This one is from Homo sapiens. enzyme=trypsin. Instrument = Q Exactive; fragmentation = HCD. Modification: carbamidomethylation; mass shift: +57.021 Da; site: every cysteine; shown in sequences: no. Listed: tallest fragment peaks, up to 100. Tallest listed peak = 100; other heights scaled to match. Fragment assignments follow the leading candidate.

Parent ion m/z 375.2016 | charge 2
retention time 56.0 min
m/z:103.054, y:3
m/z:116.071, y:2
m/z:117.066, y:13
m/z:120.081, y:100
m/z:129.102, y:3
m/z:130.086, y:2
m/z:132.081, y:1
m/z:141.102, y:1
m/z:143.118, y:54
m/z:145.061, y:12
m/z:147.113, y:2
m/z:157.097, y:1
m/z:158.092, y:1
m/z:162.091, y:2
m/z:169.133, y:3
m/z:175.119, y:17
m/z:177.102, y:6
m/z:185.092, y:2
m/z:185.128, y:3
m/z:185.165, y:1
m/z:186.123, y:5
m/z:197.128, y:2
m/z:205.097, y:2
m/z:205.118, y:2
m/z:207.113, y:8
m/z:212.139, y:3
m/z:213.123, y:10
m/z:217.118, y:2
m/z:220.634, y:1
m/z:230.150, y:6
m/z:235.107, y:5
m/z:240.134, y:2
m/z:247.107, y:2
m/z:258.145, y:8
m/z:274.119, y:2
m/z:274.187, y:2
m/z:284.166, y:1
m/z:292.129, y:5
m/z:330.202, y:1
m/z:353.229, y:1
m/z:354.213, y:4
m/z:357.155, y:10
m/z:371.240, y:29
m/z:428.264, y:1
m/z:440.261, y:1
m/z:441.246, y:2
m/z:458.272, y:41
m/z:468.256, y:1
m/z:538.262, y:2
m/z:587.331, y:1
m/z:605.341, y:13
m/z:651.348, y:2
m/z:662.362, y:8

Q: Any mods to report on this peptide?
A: No, there is none to report.

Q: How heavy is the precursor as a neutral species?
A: It is 748.389 Da, since (m/z − 1.00728) × 2 gives that value.

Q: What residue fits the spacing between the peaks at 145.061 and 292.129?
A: A gap of 147.068 fits phenylalanine (F), residue mass 147.068.

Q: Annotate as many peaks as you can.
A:
175.119 y1 +R
274.187 y2 +V
371.240 y3 +P
458.272 y4 +S
605.341 y5 +F
662.362 y6 +G
145.061 b2 +SG
292.129 b3 +F
158.092 y1-NH3
353.229 y3-H2O
354.213 y3-NH3
440.261 y4-H2O
441.246 y4-NH3
220.634 y4-H2O++
587.331 y5-H2O
274.119 b3-H2O
117.066 a2
157.097 internal SP-CO
169.133 internal PV-CO
177.102 internal GF-CO
185.092 internal SP
197.128 internal PV
205.097 internal GF
207.113 internal FS-CO
235.107 internal FS
120.081 imm. F

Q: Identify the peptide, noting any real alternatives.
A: SGFSPVR (prob. 0.99)

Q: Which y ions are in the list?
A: y1, y2, y3, y4, y5 and y6.

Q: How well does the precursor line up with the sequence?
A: +2.5 ppm, based on a calculated m/z of 375.2007.

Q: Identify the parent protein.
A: Protein-glutamine gamma-glutamyltransferase E (TGM3, Q08188), residues 263 to 269.

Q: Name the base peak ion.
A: m/z 120.081 represents imm. F, namely the immonium ion of phenylalanine.